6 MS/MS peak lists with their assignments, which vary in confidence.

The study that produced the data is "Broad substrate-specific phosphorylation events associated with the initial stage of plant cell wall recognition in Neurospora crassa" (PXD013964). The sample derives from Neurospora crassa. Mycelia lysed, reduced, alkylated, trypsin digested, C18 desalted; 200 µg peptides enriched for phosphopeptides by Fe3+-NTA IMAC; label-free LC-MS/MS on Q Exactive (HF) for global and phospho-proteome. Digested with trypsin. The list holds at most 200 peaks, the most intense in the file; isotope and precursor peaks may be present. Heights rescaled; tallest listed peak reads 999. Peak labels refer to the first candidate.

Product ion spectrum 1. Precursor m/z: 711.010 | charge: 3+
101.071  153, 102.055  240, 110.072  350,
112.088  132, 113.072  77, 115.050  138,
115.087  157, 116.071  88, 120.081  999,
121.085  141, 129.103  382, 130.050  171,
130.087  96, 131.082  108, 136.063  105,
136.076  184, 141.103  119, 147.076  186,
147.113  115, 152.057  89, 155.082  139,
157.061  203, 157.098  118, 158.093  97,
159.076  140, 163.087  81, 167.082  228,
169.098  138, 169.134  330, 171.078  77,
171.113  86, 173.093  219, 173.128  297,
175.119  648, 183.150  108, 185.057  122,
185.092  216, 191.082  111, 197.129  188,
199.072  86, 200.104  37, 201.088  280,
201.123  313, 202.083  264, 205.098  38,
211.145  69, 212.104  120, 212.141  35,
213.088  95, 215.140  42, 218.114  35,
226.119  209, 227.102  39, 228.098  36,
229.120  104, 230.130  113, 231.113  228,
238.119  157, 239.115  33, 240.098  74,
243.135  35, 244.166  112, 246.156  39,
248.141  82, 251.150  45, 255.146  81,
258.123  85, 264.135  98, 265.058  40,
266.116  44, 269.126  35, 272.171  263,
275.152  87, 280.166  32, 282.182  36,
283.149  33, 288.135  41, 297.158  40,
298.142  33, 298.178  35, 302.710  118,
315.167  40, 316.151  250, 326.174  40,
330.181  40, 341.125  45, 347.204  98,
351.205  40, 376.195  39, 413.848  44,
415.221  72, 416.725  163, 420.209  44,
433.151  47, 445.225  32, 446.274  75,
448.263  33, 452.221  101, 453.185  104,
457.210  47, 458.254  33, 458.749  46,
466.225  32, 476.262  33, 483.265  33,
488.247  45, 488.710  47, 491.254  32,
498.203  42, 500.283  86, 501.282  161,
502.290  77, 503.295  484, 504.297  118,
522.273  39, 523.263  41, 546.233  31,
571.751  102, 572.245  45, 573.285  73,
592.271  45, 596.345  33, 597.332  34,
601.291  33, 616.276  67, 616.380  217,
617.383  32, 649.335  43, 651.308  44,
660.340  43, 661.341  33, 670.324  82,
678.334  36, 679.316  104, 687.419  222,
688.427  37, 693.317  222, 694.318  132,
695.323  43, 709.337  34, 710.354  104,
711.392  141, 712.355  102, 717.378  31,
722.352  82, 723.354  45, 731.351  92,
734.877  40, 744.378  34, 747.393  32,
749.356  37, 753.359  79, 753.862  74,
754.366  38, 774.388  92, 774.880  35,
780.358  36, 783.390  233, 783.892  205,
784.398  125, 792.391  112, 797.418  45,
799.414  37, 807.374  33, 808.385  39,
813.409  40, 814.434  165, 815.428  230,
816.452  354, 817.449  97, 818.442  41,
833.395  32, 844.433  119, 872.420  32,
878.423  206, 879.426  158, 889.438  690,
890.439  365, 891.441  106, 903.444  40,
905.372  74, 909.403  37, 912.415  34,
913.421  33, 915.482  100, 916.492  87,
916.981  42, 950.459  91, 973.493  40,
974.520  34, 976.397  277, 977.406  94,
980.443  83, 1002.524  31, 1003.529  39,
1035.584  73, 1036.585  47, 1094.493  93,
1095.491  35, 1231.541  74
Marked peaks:
mz,ion
101.071,imm. Q
102.055,imm. E
110.072,imm. H
112.088,imm. R-NH3
158.093,y1-NH3
175.119,y1
185.057,b2-NH3
202.083,b2
246.156,y2
330.181,y3-NH3
347.204,y3
446.274,y4
503.295,y5
504.297,y5 13C
522.273,b5-H2O
616.380,y6
617.383,y6 13C
687.419,y7
688.427,y7 13C
709.337,b13-H3PO4^2
747.393,y14-H3PO4^2
816.452,y8
817.449,y8 13C
Interpretation: SNPQLHTQS[Phospho]ELEALGVTAR
Confidence: moderate
Next best: SNPQLHT[Phospho]QSELEALGVTAR (very weak)
Positional isomers that this scan does not fully resolve.
Source protein: DUF907 domain-containing protein (NCU05785, Q7S5Q8)
Protein positions: 631-649

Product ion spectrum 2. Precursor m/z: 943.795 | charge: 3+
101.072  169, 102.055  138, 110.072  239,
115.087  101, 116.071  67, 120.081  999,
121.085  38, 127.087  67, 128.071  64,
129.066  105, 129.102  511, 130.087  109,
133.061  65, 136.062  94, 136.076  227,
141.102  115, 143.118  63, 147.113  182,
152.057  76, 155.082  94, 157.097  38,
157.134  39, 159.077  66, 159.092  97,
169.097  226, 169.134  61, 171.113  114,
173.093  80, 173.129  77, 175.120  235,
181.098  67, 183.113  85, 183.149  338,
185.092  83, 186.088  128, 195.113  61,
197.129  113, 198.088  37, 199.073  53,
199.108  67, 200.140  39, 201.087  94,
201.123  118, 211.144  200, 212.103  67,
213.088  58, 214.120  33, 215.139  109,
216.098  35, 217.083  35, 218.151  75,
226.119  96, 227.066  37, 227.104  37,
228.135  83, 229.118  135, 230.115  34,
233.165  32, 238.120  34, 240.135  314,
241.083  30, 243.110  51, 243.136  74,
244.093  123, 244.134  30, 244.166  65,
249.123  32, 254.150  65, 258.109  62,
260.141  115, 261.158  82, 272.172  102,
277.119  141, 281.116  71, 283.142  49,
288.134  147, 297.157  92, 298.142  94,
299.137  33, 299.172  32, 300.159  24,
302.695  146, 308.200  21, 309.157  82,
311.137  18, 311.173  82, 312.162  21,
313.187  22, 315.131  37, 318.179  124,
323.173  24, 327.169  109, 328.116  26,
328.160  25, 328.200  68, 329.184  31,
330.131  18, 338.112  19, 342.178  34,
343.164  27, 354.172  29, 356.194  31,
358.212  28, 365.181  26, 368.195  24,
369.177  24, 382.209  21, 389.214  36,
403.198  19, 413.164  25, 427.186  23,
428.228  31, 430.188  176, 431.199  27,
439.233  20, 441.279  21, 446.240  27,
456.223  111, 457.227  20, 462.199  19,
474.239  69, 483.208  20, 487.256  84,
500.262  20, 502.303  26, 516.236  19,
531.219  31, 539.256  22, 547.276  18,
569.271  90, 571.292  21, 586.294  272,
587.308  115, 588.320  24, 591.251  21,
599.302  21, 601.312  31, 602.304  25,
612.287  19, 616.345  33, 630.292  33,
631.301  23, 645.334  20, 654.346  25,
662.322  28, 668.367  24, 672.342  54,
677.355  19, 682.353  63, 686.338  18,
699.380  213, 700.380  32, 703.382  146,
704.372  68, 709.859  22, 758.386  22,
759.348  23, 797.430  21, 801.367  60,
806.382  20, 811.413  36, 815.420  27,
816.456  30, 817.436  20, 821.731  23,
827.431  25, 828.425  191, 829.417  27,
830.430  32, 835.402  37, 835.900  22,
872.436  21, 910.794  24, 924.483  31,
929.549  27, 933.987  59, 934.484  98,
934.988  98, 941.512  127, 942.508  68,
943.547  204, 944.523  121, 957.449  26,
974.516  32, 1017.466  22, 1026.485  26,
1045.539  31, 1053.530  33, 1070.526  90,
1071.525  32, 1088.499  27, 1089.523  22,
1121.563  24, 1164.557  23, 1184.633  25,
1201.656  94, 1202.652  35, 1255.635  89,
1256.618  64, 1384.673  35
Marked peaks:
mz,ion
101.072,imm. Q
102.055,imm. E
120.081,imm. F
121.085,imm. F 13C
133.061,y1
159.092,imm. W
244.093,y2-H2O
260.141,a2
288.134,b2
298.142,int. PAE
315.131,y3-H2O
343.164,int. QDV
358.212,int. PIF
413.164,y4-NH3
430.188,y4
462.199,int. FEGQ
487.256,int. PIFE
531.219,b4
569.271,y5-NH3
586.294,y5
612.287,b5-H2O
630.292,b5
631.301,b5 13C
682.353,y6-NH3
699.380,y6
700.380,y6 13C
828.425,y7
924.483,y8-NH3
941.512,y8
942.508,y8 13C
1053.530,y9-NH3
1088.499,b9
1255.635,y11
1384.673,y12
Interpretation: TWQDVESELPIFEGQELEIRPAEN
Confidence: strong
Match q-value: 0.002
Source protein: glycine--tRNA ligase (NCU00405, Q7RYQ5)
Protein positions: 709-732

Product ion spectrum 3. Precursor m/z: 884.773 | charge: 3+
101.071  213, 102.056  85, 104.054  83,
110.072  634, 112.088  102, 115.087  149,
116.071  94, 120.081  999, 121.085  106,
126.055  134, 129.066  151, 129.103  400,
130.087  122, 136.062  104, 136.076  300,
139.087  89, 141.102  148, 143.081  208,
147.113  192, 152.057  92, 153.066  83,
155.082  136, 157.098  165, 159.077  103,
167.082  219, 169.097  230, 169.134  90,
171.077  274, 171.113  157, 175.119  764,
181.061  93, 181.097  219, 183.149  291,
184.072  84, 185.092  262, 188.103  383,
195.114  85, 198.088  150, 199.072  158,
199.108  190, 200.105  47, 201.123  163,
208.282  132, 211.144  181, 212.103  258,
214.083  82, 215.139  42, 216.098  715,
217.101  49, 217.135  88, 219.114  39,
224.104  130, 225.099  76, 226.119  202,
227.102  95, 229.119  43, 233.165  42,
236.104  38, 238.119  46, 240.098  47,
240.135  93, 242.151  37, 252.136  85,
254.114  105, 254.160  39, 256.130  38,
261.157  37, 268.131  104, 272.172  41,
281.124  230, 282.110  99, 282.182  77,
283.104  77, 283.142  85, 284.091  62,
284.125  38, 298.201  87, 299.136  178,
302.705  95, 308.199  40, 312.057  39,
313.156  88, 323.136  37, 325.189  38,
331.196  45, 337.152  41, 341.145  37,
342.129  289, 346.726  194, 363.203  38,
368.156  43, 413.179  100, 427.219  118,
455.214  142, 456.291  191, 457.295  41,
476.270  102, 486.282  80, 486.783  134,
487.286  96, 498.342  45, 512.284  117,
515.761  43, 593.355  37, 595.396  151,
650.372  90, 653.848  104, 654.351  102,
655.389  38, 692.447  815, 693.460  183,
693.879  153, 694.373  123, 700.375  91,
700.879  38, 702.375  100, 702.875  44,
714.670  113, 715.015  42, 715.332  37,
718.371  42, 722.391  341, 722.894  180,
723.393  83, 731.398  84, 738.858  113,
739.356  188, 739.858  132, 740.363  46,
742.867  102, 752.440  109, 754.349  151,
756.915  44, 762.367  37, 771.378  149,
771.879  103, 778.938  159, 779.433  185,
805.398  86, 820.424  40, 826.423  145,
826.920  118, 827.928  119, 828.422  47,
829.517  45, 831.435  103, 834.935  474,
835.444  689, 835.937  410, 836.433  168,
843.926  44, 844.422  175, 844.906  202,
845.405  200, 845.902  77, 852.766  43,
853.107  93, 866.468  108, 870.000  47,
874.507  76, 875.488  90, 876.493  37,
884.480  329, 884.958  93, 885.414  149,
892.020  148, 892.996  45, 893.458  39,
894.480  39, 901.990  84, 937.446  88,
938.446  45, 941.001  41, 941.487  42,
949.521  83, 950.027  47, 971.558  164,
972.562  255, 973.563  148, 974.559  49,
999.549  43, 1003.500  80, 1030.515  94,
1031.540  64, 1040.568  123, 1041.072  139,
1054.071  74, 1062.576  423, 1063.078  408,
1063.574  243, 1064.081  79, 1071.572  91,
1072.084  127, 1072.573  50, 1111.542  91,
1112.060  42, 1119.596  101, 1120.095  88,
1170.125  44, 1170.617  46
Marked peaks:
mz,ion
102.056,imm. E
112.088,imm. R-NH3
120.081,imm. F
121.085,imm. F 13C
175.119,y1
188.103,a2
198.088,b2-H2O
199.072,b2-NH3
216.098,b2
217.101,b2 13C
252.136,int. GPP
299.136,b3-H2O
323.136,int. NPE-H2O
341.145,int. NPE
342.129,int. PED
413.179,b4-H2O
455.214,int. PEDI
693.879,y13-H3PO4^2
702.375,y7-NH3
722.391,y14-H3PO4^2
722.894,y14-H3PO4^2 13C
723.393,y14-H3PO4^2 13C2
742.867,y13^2
762.367,y14-H2O^2
771.378,y14^2
771.879,y14^2 13C
778.938,y15-H3PO4^2
779.433,y15-H3PO4^2 13C
866.468,y8
892.020,y17-H3PO4^2
941.001,y17^2
949.521,y18-H3PO4^2
950.027,y18-H3PO4^2 13C
1062.576,y20-H3PO4^2
1063.078,y20-H3PO4^2 13C
1063.574,y20-H3PO4^2 13C2
1064.081,y20-H3PO4^2 13C3
1119.596,y21-H3PO4^2
1120.095,y21-H3PO4^2 13C
1170.125,y22-H3PO4^2
1170.617,y22-H3PO4^2 13C
Interpretation: NTTNPEDIILGPPRTS[Phospho]FASATTLR
Confidence: weak
Next best: NTTNPEDIILGPPRT[Phospho]SFASATTLR (very weak); NTTNPEDIILGPPRTSFAS[Phospho]ATTLR (very weak)
Positional isomers that this scan does not fully resolve.
Source protein: Uncharacterized protein (NCU07685, Q7S9L7)
Protein positions: 76-99

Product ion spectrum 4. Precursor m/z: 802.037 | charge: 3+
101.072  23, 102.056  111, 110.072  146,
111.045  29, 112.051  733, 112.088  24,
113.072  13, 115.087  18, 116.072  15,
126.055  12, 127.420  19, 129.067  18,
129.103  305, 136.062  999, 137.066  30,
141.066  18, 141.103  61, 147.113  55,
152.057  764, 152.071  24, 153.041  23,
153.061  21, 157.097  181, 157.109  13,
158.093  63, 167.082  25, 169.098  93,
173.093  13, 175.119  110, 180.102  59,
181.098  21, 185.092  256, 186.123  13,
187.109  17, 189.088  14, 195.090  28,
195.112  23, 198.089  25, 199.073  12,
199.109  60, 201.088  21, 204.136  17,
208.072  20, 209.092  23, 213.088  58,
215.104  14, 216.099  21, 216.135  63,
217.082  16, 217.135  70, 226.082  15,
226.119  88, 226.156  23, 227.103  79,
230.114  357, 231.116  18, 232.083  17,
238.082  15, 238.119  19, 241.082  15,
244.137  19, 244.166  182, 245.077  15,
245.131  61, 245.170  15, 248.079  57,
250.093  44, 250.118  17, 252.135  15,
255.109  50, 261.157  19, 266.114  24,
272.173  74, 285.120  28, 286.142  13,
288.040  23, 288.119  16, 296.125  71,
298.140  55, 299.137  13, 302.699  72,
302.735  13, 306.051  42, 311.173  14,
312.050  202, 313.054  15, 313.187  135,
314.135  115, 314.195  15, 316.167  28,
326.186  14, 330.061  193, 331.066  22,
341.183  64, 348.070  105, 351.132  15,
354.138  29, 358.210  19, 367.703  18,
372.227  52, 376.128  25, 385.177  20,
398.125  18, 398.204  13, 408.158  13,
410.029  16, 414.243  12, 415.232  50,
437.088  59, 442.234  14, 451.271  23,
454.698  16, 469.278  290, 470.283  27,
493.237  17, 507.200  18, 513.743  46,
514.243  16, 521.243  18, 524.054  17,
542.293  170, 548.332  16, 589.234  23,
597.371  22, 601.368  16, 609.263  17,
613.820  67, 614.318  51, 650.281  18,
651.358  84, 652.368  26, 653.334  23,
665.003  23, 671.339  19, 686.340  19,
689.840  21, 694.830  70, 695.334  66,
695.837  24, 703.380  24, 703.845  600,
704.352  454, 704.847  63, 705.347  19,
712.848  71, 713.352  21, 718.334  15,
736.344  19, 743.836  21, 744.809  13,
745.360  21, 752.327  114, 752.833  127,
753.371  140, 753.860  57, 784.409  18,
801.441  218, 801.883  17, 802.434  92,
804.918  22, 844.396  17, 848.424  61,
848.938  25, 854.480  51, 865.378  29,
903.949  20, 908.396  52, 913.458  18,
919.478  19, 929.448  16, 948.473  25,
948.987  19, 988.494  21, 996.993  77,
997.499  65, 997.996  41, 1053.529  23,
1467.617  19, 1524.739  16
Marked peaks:
mz,ion
101.072,imm. Q
102.056,imm. E
129.103,y1-H2O
147.113,y1
157.097,a2
167.082,b2-H2O
185.092,b2
286.142,a3
296.125,b3-H2O
314.135,b3
372.227,y3
469.278,y4
470.283,y4 13C
548.332,y9^2
597.371,y5
804.918,y14-H3PO4^2
848.424,y15-H3PO4^2
854.480,y7
948.473,y17-H3PO4^2
996.993,y18-H3PO4^2
997.499,y18-H3PO4^2 13C
997.996,y18-H3PO4^2 13C2
Interpretation: SPEPAESAS[Phospho]EDELKEQKPPQK
Confidence: moderate
Next best: SPEPAES[Phospho]ASEDELKEQKPPQK (very weak)
Positional isomers that this scan does not fully resolve.
Source protein: SGS-domain-containing protein (NCU01118, F5HGH3)
Protein positions: 209-229

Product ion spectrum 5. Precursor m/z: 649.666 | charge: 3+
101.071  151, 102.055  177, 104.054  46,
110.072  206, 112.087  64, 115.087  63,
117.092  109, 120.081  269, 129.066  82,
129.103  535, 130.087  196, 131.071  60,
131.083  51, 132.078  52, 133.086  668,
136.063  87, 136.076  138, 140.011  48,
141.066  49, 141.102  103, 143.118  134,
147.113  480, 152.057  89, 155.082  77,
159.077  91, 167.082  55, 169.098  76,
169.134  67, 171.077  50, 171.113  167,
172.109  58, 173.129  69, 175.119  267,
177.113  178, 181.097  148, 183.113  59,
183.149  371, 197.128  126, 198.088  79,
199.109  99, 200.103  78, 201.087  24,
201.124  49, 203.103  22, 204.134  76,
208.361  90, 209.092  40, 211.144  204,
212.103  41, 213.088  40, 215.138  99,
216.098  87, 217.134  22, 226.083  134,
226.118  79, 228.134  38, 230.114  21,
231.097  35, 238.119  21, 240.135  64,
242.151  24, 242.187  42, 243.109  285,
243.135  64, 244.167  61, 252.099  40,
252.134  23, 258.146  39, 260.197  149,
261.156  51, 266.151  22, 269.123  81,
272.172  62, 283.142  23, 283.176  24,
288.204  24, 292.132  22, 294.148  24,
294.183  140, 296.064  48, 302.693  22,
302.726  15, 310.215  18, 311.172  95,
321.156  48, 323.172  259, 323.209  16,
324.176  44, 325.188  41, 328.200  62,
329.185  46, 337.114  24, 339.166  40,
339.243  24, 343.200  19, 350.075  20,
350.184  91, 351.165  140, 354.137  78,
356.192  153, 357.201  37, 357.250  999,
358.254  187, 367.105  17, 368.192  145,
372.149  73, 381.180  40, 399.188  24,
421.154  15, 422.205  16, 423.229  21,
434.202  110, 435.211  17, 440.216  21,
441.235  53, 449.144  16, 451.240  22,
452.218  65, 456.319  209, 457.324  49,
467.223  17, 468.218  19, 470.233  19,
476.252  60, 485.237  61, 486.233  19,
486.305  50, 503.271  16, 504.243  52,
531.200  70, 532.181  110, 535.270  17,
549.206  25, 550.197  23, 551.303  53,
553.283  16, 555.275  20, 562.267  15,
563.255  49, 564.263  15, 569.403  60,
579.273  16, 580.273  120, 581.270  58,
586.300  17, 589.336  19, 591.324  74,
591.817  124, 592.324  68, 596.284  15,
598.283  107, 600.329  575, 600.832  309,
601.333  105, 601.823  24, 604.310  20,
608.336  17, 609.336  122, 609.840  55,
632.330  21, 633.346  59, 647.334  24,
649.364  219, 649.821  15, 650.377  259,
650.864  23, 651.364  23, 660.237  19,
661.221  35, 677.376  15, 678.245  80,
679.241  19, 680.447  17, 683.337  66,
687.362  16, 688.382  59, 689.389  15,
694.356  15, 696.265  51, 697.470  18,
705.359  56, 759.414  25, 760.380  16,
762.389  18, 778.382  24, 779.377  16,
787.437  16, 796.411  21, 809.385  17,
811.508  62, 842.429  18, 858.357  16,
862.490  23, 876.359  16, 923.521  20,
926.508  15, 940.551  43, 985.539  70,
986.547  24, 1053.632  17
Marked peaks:
mz,ion
101.071,a1
102.055,imm. E
129.103,y1-H2O
130.087,y1-NH3
147.113,y1
172.109,a2
200.103,b2
242.187,y2-H2O
260.197,y2
269.123,b3-H3PO4
310.215,int. IVP
350.075,b3-NH3
356.192,int. NQI
357.250,y3
358.254,y3 13C
367.105,b3
368.192,b4-H3PO4
372.149,int. ENQ
441.235,int. EPTL
449.144,b4-NH3
456.319,y4
457.324,y4 13C
485.237,int. LENQ
549.206,b5-H2O
550.197,b5-NH3
555.275,int. PTLEN
569.403,y5
598.283,b6-H3PO4
678.245,b6-H2O
683.337,int. PTLENQ
696.265,b6
811.508,y7
876.359,b8-H2O
923.521,y8-NH3
940.551,y8
1053.632,y9
Interpretation: QAS[Phospho]VTEPTLENQIVPLK
Confidence: moderate
Next best: QASVT[Phospho]EPTLENQIVPLK (very weak)
Positional isomers that this scan does not fully resolve.
Source protein: C2H2-type domain-containing protein (NCU02994, Q1K941)
Protein positions: 1362-1378

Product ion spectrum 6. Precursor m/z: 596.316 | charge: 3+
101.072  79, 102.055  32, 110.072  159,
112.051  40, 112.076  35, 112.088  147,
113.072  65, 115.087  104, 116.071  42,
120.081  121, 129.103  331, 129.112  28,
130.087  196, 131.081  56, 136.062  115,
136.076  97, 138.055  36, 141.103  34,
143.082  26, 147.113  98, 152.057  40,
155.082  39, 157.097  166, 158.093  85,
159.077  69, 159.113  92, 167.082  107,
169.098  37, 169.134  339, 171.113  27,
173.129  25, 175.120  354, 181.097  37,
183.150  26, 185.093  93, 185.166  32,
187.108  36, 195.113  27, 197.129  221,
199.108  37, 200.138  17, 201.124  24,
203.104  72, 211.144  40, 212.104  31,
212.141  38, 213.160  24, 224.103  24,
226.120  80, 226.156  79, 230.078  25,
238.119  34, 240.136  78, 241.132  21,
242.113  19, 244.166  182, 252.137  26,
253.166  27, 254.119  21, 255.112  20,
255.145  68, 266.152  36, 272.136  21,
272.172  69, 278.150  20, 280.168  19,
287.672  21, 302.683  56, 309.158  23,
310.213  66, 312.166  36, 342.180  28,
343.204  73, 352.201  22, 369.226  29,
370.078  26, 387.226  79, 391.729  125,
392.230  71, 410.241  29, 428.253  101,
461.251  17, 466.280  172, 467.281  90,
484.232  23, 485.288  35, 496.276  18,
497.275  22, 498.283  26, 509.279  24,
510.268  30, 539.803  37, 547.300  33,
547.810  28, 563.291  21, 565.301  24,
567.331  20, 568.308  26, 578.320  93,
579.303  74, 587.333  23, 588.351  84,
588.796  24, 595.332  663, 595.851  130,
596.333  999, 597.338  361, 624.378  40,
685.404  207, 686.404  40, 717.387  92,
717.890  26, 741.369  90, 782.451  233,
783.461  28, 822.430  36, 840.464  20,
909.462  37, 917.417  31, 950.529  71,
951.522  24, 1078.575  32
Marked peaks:
mz,ion
101.072,imm. Q
102.055,imm. E
129.103,y1-H2O
130.087,y1-NH3
147.113,y1
157.097,y3-H2O^2
185.093,b2-H2O
203.104,b2
226.156,y2-H2O
244.166,y2
410.241,y4-H2O
428.253,y4
539.803,y10-H3PO4^2
588.796,y10^2
624.378,y6
822.430,y8-H3PO4
1078.575,y10-H3PO4
Interpretation: TTPVLVKQES[Phospho]PVPSPK
Confidence: strong
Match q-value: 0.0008
Source protein: Sister chromatid cohesion protein (NCU05250, Q7S893)
Protein positions: 186-201